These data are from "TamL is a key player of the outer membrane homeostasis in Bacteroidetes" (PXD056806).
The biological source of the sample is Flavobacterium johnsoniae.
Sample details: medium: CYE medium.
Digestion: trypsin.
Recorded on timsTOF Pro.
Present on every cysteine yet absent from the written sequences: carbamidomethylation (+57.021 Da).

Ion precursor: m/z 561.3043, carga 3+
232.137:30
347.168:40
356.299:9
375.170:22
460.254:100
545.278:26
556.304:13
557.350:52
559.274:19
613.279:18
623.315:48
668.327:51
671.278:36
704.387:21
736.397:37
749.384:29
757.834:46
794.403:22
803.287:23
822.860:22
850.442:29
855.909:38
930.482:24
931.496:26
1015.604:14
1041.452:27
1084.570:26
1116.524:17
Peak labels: 232.137 = y2, 347.168 = y3, 460.254 = y4, 623.315 = y5, 736.397 = y6, 850.442 = y7, 557.350 = b5
Peptide: KLFPAFQNLYLDGR
Estimated probability: 99%
Modifications: none; Elemental formula: C80H120N20O20; Error: -4.6 ppm; Share of listed intensity explained: 39%; From protein: Glucose-6-phosphate 1-dehydrogenase (zwf, A0A1J7C3Z2); Protein positions: 25-38; Neutral mass: 1680.891 Da